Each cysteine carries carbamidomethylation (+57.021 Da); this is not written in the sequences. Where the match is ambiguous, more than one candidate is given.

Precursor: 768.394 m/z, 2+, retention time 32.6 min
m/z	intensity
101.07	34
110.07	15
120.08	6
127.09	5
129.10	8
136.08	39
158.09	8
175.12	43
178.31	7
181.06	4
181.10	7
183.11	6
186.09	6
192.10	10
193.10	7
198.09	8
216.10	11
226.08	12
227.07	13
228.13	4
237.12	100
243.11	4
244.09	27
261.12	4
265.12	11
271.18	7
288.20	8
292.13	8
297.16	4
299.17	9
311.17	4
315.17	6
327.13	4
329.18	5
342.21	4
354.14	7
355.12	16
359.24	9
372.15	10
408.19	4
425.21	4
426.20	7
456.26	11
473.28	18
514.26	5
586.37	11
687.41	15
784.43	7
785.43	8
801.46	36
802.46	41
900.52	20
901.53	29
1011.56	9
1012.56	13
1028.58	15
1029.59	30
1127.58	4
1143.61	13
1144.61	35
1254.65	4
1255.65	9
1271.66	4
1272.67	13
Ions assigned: 175.12 (y1 +R), 288.20 (y2 +I), 359.24 (y3 +A), 473.28 (y4 +N), 586.37 (y5 +I), 687.41 (y6 +T), 801.46 (y7 +N), 900.52 (y8 +V), 1028.58 (y9 +Q), 1143.61 (y10 +D), 1271.66 (y11 +Q), 265.12 (b2 +TY), 158.09 (y1-NH3), 271.18 (y2-NH3), 342.21 (y3-NH3), 456.26 (y4-NH3), 784.43 (y7-NH3), 1011.56 (y9-NH3), 1254.65 (y11-NH3), 237.12 (a2), 186.09 (internal-NA), 198.09 (internal-NT-H2O), 216.10 (internal-NT), 228.13 (internal-QV), 244.09 (internal-QD), 292.13 (internal-YQ), 297.16 (internal-VNT-H2O), 299.17 (internal-INA), 311.17 (internal-NTI-H2O), 315.17 (internal-VNT), 329.18 (internal-NTI), 372.15 (internal-QDQ), 101.07 (imm Q), 136.08 (imm Y)
Best hit: TYQDQVNTINAIR (prob. 99%)
PTMs: none
Calculated mass: 1534.7740 Da
Bonds covered: 11 of 12

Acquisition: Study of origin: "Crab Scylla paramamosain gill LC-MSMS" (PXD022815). Organism(s): Scylla paramamosain. The protease used was trypsin. Setup: Orbitrap Fusion Lumos, HCD.